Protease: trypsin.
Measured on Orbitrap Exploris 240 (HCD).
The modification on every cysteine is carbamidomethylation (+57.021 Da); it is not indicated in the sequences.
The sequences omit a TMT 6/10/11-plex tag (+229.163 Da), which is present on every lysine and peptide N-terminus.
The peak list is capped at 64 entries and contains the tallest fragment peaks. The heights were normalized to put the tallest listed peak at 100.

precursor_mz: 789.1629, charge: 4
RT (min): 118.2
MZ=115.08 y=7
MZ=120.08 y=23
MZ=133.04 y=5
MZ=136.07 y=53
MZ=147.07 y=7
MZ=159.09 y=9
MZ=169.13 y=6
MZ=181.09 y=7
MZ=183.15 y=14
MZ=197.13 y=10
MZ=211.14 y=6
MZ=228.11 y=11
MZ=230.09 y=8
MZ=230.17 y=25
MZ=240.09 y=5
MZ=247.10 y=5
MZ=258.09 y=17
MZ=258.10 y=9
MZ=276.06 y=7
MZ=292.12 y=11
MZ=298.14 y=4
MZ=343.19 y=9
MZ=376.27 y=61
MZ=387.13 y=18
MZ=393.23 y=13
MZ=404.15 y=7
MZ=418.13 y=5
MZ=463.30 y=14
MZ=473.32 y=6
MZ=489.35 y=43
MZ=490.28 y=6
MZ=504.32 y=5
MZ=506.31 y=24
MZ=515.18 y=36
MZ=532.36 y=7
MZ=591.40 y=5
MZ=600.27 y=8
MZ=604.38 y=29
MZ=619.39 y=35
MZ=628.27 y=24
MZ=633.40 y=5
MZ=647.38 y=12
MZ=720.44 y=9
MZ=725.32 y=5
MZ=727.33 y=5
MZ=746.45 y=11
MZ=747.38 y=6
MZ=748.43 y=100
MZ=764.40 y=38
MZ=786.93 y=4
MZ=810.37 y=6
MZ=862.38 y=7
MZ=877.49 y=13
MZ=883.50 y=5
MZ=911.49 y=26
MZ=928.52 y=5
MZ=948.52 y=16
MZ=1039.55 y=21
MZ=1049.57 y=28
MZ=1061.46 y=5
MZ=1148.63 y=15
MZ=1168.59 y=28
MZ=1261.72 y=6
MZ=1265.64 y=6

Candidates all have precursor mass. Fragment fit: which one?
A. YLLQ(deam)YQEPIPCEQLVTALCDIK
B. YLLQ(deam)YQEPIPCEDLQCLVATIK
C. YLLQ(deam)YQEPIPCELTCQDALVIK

Choice A (YLLQ(deam)YQEPIPCEQLVTALCDIK).

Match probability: 99%
Annotated peaks: 133.04 [imm. C(cam)], 136.07 [imm. Y], 183.15 [internal PI-CO], 211.14 [internal PI], 230.09 [internal PC-CO], 230.17 [whole tag], 240.09 [internal QE-H2O], 258.09 [internal PC], 258.10 [internal QE], 276.06 [internal CD], 292.12 [internal YQ], 376.27 [y1], 387.13 [internal PCE], 393.23 [b1], 418.13 [internal CEQ], 489.35 [y2], 506.31 [b2], 515.18 [internal PCEQ], 591.40 [a3], 604.38 [y3], 619.39 [b3], 628.27 [internal PCEQL], 720.44 [a4], 725.32 [internal PIPCEQ], 727.33 [internal PCEQLV], 747.38 [y4-NH3], 748.43 [b4], 764.40 [y4], 877.49 [y5], 883.50 [a5], 911.49 [b5], 948.52 [y6], 1039.55 [b6], 1049.57 [y7], 1148.63 [y8], 1168.59 [b7], 1261.72 [y9], 1265.64 [b8]